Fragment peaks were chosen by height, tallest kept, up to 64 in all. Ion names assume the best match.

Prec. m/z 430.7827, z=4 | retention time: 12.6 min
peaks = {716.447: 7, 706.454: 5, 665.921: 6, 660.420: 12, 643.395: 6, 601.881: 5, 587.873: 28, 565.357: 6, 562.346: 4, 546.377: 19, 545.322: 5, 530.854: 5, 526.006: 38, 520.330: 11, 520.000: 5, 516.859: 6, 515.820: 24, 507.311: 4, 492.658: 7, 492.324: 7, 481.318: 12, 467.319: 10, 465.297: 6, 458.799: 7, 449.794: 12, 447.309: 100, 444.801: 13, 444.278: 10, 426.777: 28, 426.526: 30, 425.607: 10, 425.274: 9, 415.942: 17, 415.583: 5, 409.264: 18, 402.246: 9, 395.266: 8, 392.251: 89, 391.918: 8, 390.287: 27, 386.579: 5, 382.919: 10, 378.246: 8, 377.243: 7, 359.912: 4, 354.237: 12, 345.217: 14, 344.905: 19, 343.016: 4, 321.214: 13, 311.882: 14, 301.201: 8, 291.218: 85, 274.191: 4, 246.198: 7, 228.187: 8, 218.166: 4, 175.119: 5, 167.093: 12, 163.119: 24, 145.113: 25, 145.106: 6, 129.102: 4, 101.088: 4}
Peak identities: 291.218 (y1); 390.287 (y2); 447.309 (y3); 546.377 (y4); 660.420 (y5); 601.881 (y9(2+)); 492.324 (y10(3+)); 345.217 (b4(2+)); 481.318 (b5(2+)); 321.214 (b5(3+)); 530.854 (b6(2+)); 354.237 (b6(3+)); 587.873 (b7(2+)); 392.251 (b7(3+)); 425.274 (b8(3+)); 665.921 (b9(2+)); 444.278 (b9(3+)); 274.191 (y1-17); 643.395 (y5-17); 706.454 (b10-18(2+)); 218.166 (a1); 426.526 (parent-17(4+)); 145.113 (whole tag); 425.607 (b8(3+) isotope); 426.777 (parent-17(4+) isotope); 492.658 (y10(3+) isotope)
Interpretation: [+144.1021]-TK[+144.1021]GNK[+144.1021]VNVGVK[+144.1021]
Confidence in the match: probable, 90%
Mods: an iTRAQ 4-plex tag on the N-terminus, an iTRAQ 4-plex tag on K2, an iTRAQ 4-plex tag on K5 and an iTRAQ 4-plex tag on K11
Calculated mass: 1719.0854 Da
Precursor mass error: +9.5 ppm
Bond coverage: 9 of 10
Observed mass: 1719.102 Da

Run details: organism=Homo sapiens. Conditions of this sample: material: brain vessel tissue; groups in itraq mix: control and three intracranial aneurysm subgroups (pooled). The enzyme used for digestion was trypsin. MS instrument: LTQ Orbitrap | fragmentation: HCD.